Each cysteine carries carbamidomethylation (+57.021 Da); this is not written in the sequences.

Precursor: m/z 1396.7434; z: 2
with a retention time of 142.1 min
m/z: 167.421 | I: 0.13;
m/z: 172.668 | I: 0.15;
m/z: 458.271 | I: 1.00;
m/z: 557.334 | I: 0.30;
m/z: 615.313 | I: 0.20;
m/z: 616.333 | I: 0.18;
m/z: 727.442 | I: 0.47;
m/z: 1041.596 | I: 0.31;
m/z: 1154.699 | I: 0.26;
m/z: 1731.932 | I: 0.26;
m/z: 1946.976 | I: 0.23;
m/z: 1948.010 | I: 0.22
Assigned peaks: 458.27 is y4, 557.33 is y5 +V, 727.44 is y7 +GI, 1041.60 is y10 +NSI, 1154.70 is y11 +I, 1946.98 is y18, 615.31 is b6-NH3
Peptide: FGLNTVLTTDNSDLFINSIGIVPSVR
Confidence: 60%
Other candidates: none found
Neutral mass: 2791.472 Da

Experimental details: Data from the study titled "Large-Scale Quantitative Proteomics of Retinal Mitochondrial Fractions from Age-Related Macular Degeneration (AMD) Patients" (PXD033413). This one is from Homo sapiens. Sample conditions: material: retinal pigment epithelium, organelle-enriched fraction; clinical group: early AMD (Minnesota Grading System stage 2). Protease for the digest: trypsin. The data come from Orbitrap Fusion Lumos.